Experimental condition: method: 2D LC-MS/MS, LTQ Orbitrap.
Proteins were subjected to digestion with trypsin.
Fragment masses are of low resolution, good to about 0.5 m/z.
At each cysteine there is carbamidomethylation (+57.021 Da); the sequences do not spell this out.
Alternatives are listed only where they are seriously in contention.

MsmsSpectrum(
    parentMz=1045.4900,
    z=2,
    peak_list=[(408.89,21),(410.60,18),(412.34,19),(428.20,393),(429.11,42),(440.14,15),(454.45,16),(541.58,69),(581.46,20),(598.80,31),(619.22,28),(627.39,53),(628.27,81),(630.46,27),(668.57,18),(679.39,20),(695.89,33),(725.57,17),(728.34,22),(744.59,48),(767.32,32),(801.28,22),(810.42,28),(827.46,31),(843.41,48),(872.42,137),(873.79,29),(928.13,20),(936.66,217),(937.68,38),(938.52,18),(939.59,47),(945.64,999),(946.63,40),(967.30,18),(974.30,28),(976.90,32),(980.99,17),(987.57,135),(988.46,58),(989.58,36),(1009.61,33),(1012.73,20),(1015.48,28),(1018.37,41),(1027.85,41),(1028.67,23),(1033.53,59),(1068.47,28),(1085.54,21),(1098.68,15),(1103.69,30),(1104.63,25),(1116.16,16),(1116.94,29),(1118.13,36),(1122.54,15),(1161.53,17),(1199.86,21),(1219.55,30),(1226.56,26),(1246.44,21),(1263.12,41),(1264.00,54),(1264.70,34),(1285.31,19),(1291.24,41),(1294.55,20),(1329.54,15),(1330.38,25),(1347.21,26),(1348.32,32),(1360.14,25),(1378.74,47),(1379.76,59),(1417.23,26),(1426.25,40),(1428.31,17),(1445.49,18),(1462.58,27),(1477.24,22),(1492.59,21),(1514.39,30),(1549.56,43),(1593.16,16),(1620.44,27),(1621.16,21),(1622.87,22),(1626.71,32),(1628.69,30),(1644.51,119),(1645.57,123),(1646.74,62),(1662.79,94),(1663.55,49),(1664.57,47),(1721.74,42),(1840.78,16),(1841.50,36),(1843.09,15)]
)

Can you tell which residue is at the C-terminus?
Arginine (R)

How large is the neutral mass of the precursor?
The m/z less the proton mass (1.00728), all multiplied by 2, is 2088.965 Da.

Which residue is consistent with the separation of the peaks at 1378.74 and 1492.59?
The gap comes to 113.85. The residue that fits is asparagine (N), residue mass 114.04.

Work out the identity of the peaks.
m/z 428.20: y4
m/z 628.27: y6 +SL
m/z 872.42: y8 +ED
m/z 987.57: y9 +D
m/z 1378.74: y12 +DFE
m/z 1492.59: y13 +N
m/z 1721.74: y15 +TQ
m/z 945.64: y17²⁺ +PA
m/z 827.46: b8
m/z 1103.69: b10 +FE
m/z 1462.58: b13 +DED
m/z 1549.56: b14 +S
m/z 1662.79: b15 +L
m/z 936.66: y17-H2O²⁺
m/z 581.46: b6-NH3
m/z 810.42: b8-NH3
m/z 1085.54: b10-H2O
m/z 1644.51: b15-H2O
m/z 429.11: y4+i
m/z 988.46: y9+i
m/z 1104.63: b10+i
m/z 1645.57: b15-H2O+i

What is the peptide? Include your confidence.
  ISPATQNDFEDEDSLPVGR 99%

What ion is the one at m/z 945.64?
The peak at m/z 945.64 comes from y17²⁺, that is, the last 17 residues (PATQNDFEDEDSLPVGR), charge 2+.

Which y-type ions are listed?
y4, y6, y8, y9, y12, y13, y15 and y17.

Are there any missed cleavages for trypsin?
None present.